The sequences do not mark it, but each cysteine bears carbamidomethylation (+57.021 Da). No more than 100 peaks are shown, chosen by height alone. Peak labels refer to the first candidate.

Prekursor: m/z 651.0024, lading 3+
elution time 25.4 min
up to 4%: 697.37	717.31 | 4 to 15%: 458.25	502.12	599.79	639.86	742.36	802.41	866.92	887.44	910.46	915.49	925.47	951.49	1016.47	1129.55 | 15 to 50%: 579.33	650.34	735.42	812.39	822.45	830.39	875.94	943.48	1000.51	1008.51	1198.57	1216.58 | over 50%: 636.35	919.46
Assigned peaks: 636.35 is y5 | 735.42 is y6 | 822.45 is y7 | 951.49 is y8 | 1008.51 is y9 | 875.94 is y16^2 | 919.46 is y17^2 | 830.39 is b8 | 943.48 is b9 | 1000.51 is b10 | 1129.55 is b11 | 1216.58 is b12 | 910.46 is y17-18^2 | 812.39 is b8-18 | 925.47 is b9-18 | 1198.57 is b12-18 | 599.79 is b12-18^2 | 802.41 is a8 | 915.49 is a9
Best hit: ISAERGESIGESVGYQIR (99%)
PTMs: none
Molecular formula: C82H135N25O30
Calculated mass: 1949.9807 Da
Precursor error: +2.4 ppm
Bonds covered: 8 of 17
Measured neutral mass: 1949.985 Da
Order not fixed by the main ion series: A3-S8, G14-R18

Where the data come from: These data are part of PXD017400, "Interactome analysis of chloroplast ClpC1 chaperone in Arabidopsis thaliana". The sample is from Arabidopsis thaliana. Recorded for this sample: material: rosette leaf, StrepTactin affinity eluate. Digested with trypsin. The peptides were measured on Q Exactive.